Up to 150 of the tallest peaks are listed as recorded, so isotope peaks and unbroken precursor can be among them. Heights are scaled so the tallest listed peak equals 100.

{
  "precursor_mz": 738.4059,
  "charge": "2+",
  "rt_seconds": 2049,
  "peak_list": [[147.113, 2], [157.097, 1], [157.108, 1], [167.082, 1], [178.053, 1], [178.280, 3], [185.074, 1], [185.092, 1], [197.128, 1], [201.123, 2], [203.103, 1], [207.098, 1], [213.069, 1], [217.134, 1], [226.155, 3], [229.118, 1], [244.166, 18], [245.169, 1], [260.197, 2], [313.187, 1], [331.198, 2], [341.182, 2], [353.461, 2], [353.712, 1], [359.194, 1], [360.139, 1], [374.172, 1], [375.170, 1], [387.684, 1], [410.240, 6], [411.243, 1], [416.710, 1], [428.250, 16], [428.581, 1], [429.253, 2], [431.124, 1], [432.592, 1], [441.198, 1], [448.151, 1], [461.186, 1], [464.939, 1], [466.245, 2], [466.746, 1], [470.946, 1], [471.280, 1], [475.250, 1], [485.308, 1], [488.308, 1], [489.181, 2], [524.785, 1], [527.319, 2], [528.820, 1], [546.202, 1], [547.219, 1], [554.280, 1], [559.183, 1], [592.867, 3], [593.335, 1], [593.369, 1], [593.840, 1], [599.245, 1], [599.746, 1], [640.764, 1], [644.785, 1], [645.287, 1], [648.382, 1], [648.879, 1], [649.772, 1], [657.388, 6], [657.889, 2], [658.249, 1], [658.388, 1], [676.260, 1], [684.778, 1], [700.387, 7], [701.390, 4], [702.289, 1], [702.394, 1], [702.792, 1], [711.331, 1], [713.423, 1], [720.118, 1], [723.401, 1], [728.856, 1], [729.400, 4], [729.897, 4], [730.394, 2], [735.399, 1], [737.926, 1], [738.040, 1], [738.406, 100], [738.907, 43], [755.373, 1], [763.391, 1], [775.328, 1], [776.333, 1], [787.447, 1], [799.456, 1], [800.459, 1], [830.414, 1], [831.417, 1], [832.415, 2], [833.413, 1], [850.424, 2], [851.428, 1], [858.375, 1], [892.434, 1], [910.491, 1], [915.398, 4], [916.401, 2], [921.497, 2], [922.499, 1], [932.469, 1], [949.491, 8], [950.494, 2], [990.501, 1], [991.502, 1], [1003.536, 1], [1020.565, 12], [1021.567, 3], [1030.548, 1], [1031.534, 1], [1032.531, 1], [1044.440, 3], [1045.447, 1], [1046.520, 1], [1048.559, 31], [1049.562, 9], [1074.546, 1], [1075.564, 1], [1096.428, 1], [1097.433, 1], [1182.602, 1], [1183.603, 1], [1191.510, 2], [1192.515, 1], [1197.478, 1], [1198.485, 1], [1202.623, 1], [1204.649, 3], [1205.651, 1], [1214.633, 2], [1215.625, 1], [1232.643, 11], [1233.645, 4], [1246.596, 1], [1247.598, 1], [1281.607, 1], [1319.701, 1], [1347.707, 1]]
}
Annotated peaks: 147.113 = y1 +K, 244.166 = y2 +P, 331.198 = y3 +S, 428.250 = y4 +P, 527.319 = y5 +V, 713.423 = y7 +SV, 1319.701 = y12, 763.391 = b6, 850.424 = b7 +S, 949.491 = b8 +V, 475.250 = b8^2+, 1048.559 = b9 +V, 524.785 = b9^2+, 1232.643 = b11 +PS, 226.155 = y2-18, 313.187 = y3-18, 410.240 = y4-18, 832.415 = b7-18, 416.710 = b7-18^2+, 932.469 = b8-17, 466.245 = b8-18^2+, 1030.548 = b9-18, 1031.534 = b9-17, 1214.633 = b11-18, 735.399 = a6, 921.497 = a8, 1020.565 = a9, 1204.649 = a11, 729.400 = precursor-18^2+, 738.406 = precursor^2+, 157.097 = int. PS-28, 167.082 = int. PS-18, 185.092 = int. PS, 197.128 = int. VP, 245.169 = y2 isotope, 411.243 = y4-18 isotope, 429.253 = y4 isotope, 466.746 = b8-18^2+ isotope, 729.897 = precursor-18^2+ isotope, 730.394 = precursor-18^2+ 2nd isotope, 738.907 = precursor^2+ isotope, 833.413 = b7-18 isotope, 851.428 = b7 isotope, 922.499 = a8 isotope, 950.494 = b8 isotope, 1021.567 = a9 isotope, 1032.531 = b9-17 isotope, 1049.562 = b9 isotope, 1205.651 = a11 isotope, 1233.645 = b11 isotope
Best candidate: RIMNTFSVVPSPK - 0.99
Theoretical neutral mass: 1474.7966 Da | Explained intensity: 75% | Neutral mass: 1474.797 Da | Termini: one end was not made by the enzyme | Order not fixed by the main ion series: I2-F6

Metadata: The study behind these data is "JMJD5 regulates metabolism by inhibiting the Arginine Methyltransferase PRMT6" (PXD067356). The study covers Homo sapiens and Mus musculus. For digestion, trypsin was used. Mass spectrometer Orbitrap Fusion Lumos, fragmentation HCD.